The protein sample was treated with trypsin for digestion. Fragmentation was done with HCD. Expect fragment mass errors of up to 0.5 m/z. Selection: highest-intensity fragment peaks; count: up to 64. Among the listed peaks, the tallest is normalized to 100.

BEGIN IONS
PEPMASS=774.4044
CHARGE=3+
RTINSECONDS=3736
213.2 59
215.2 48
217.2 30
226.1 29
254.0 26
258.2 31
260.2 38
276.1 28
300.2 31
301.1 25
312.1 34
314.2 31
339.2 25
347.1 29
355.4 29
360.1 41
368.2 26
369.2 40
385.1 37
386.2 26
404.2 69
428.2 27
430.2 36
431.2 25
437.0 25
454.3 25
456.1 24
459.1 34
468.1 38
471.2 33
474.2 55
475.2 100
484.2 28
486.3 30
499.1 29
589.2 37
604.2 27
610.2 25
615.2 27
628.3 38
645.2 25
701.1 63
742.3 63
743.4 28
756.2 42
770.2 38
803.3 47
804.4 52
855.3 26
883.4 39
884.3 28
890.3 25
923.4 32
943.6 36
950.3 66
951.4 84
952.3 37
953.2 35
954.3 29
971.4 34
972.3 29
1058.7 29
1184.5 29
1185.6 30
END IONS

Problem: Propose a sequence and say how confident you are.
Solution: TLVAVPQLEWSTIISYEEDK
How sure: 99%

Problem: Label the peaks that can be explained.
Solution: b2 (215.2) | b3 (314.2) | b7++ (355.4) | b4 (385.1) | b5 (484.2) | y6 (770.2) | y7 (883.4) | y7 isotope (884.3) | b9 (951.4) | b9 isotope (952.3) | y10 (1184.5)

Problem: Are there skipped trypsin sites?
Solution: No site was missed.

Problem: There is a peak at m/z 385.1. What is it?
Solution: The annotation at m/z 385.1 is b4, which stands for the first 4 residues (TLVA), charge 1+.